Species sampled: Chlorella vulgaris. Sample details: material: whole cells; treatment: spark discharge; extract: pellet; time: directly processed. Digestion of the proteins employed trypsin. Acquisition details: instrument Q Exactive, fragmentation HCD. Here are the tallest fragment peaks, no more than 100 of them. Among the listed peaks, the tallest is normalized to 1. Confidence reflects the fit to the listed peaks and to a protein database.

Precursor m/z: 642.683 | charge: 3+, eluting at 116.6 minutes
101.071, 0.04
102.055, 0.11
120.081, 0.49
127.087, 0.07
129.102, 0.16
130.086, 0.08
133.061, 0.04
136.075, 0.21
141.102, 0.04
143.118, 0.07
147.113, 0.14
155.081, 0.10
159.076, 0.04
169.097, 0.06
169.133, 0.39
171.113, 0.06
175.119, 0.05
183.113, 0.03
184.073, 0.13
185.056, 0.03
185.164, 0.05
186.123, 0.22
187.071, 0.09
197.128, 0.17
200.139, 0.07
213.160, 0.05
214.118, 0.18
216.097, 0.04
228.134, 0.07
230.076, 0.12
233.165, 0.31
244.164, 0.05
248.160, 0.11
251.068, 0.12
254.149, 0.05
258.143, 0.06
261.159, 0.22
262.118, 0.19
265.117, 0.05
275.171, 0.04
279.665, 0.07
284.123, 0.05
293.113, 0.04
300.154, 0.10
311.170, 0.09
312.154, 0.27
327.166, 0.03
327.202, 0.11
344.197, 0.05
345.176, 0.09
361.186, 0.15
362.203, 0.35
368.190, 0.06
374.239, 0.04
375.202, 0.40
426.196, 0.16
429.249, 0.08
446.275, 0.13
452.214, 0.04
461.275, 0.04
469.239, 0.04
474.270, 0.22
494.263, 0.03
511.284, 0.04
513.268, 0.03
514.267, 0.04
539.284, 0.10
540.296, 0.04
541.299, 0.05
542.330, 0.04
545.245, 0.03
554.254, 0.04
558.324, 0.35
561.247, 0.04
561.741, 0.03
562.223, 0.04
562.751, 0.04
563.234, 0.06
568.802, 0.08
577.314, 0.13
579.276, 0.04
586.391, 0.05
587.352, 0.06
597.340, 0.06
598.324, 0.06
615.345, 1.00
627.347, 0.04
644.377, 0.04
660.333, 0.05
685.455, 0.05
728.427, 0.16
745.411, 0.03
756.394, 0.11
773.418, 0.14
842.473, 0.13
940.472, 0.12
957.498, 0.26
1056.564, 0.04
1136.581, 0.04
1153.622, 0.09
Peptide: IFNVLGEPVDNLGPVNTK [high]
Theoretical neutral mass: 1925.0258 Da; Share of listed intensity explained: 81%; Bond coverage: 16 of 17; Protein: ATP synthase subunit beta, chloroplastic (atpB, P32978); Position in protein: 100-117; Measured neutral mass: 1925.027 Da; Order not fixed by the main ion series: I1-F2
Labelled peaks: 102.055 -> immonium E, 120.081 -> immonium F, 127.087 -> internal GP-CO, 129.102 -> y1-H2O, 130.086 -> y1-NH3, 143.118 -> internal LG-CO, 147.113 -> y1, 155.081 -> internal GP, 159.076 -> internal GE-CO, 169.133 -> internal PV-CO, 171.113 -> internal LG, 185.164 -> internal VL-CO, 186.123 -> internal NV-CO, 187.071 -> internal GE, 197.128 -> internal PV, 200.139 -> internal NL-CO, 213.160 -> internal VL, 214.118 -> internal NV, 216.097 -> internal NT, 228.134 -> internal NL, 230.076 -> internal DN, 233.165 -> a2, 248.160 -> y2, 254.149 -> internal GPV, 261.159 -> b2, 262.118 -> internal FN, 279.665 -> y5++, 284.123 -> internal GEP, 300.154 -> internal LGE, 311.170 -> internal PVN, 312.154 -> internal PVD, 327.202 -> internal NVL, 345.176 -> y3-NH3, 361.186 -> internal FNV, 362.203 -> y3, 368.190 -> internal GPVN, 375.202 -> b3, 426.196 -> internal PVDN, 446.275 -> a4, 461.275 -> y4, 474.270 -> b4, 539.284 -> internal PVDNL, 541.299 -> y5-NH3, 558.324 -> y5, 568.802 -> y11-NH3++, 577.314 -> y11++, 587.352 -> b5, 597.340 -> y6-H2O, 598.324 -> y6-NH3, 615.345 -> y6, 627.347 -> b6-NH3, 644.377 -> b6, 728.427 -> y7, 756.394 -> b7-NH3, 773.418 -> b7, 842.473 -> y8, 940.472 -> y9-NH3, 957.498 -> y9, 1056.564 -> y10, 1153.622 -> y11